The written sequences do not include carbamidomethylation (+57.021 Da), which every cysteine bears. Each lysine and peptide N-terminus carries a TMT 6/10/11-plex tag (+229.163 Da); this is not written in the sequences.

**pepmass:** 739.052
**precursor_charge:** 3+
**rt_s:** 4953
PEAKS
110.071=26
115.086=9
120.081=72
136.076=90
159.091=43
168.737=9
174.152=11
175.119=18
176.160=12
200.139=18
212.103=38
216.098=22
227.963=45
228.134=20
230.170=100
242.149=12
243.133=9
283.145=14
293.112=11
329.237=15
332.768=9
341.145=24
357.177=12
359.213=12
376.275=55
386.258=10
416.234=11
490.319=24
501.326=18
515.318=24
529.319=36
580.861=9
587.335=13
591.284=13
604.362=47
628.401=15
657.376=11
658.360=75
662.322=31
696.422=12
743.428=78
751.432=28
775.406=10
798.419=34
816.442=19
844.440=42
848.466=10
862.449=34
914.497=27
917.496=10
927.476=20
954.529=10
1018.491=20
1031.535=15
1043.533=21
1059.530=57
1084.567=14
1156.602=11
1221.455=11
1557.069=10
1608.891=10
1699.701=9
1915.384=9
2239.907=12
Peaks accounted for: 120.081 -> imm. F; 136.076 -> imm. Y; 159.091 -> imm. W; 200.139 -> int NI-CO; 216.098 -> int TN; 228.134 -> int NI; 230.170 -> tag ion; 243.133 -> int IE; 293.112 -> int EY; 357.177 -> int NIE; 359.213 -> b1; 376.275 -> y1; 416.234 -> b2; 490.319 -> y2; 501.326 -> a3; 529.319 -> b3; 587.335 -> y3-NH3; 604.362 -> y3; 658.360 -> b4; 751.432 -> y4; 816.442 -> a5; 844.440 -> b5; 914.497 -> y5; 927.476 -> b6-H2O; 1031.535 -> a7; 1043.533 -> y6; 1059.530 -> b7
Leading candidate: EGIEWTNIEYFNNK (prob. 99%)
Modifications: only the fixed ones
Chemical formula: C96[13C]8H153N21[15N]2O30
Calculated mass: 2214.1363 Da
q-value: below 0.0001
Source protein: Unconventional myosin ID (Myo31DF, Q23978)
Position in protein: 421-434
Taxon: Drosophila melanogaster
Measured neutral mass: 2214.134 Da
Order taken from the database: T6-N7

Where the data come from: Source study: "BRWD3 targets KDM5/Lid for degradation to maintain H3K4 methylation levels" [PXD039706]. Sample species: Drosophila melanogaster. Experimental condition: material: embryos; time: 18-24 h after egg laying; extract: anti-HA immunoprecipitation; mixed conditions: BRWD3-HA IP and Oregon-R control IP, 3 replicates each. Proteins were proteolysed with trypsin. Measured on Orbitrap Fusion (HCD).